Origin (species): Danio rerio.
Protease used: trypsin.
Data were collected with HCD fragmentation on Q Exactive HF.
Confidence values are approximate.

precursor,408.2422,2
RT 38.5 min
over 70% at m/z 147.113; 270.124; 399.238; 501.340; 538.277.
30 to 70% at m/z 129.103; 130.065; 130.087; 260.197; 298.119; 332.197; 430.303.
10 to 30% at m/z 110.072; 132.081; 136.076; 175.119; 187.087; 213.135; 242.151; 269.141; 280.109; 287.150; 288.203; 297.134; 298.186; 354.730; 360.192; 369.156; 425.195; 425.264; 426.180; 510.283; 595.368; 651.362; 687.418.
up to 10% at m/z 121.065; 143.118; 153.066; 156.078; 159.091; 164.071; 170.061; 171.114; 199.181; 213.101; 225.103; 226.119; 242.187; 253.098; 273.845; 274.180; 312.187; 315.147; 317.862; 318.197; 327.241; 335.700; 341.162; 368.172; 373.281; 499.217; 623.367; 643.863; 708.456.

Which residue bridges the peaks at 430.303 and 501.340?
The residue matching the gap of 71.037 is alanine (A), residue mass 71.037.

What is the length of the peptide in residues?
7 residues long.

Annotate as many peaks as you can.
147.11 = y1 +K; 260.20 = y2 +I; 373.28 = y3 +L; 430.30 = y4 +G; 501.34 = y5 +A; 687.42 = y6 +W; 315.15 = b2 +QW; 129.10 = y1-18; 130.09 = y1-17; 242.19 = y2-18; 335.70 = y6-17^2; 297.13 = b2-18; 298.12 = b2-17; 368.17 = b3-18; 369.16 = b3-17; 425.20 = b4-18; 426.18 = b4-17; 538.28 = b5-18; 651.36 = b6-18; 287.15 = a2; 399.24 = precursor-18^2; 143.12 = int(GL-28); 171.11 = int(GL); 242.15 = int(AGL); 159.09 = W immonium

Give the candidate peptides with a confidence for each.
QWAGLIK (99%)

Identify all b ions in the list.
b2.

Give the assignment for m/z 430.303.
Peak at m/z 430.303, assigned y4: the last 4 residues (GLIK), charge 1+.